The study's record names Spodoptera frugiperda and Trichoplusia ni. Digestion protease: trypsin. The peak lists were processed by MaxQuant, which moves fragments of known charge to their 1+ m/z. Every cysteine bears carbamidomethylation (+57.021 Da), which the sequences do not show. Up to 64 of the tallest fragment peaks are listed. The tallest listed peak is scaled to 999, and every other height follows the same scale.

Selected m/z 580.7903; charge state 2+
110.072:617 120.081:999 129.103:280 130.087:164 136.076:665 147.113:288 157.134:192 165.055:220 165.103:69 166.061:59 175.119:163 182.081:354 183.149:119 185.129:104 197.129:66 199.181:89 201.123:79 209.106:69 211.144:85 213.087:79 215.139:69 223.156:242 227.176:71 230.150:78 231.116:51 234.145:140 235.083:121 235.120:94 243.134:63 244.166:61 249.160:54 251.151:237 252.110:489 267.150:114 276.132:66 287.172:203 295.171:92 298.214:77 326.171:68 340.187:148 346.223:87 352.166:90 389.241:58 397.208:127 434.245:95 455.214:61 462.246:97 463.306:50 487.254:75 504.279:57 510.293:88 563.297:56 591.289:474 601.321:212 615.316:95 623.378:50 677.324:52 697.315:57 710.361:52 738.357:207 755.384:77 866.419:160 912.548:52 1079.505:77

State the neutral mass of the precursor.
First m/z − 1.00728, then × 2: 1159.566 Da.

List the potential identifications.
NHPIEFQLY
Confidence: secure
Other contenders: nothing close

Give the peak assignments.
{"182.081": "y1+", "252.110": "b2+", "462.246": "b4+", "591.289": "b5+", "738.357": "b6+", "866.419": "b7+", "235.083": "b2-NH3+", "563.297": "a5+", "710.361": "a6+", "183.149": "PI-CO internal", "211.144": "PI internal", "215.139": "IE-CO internal", "235.120": "HP internal", "243.134": "IE internal", "340.187": "PIE internal", "487.254": "PIEF internal", "615.316": "PIEFQ internal", "110.072": "immonium H", "120.081": "immonium F", "136.076": "immonium Y"}

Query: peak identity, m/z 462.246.
m/z 462.246, ion b4+, the first 4 residues (NHPI), charge 1+.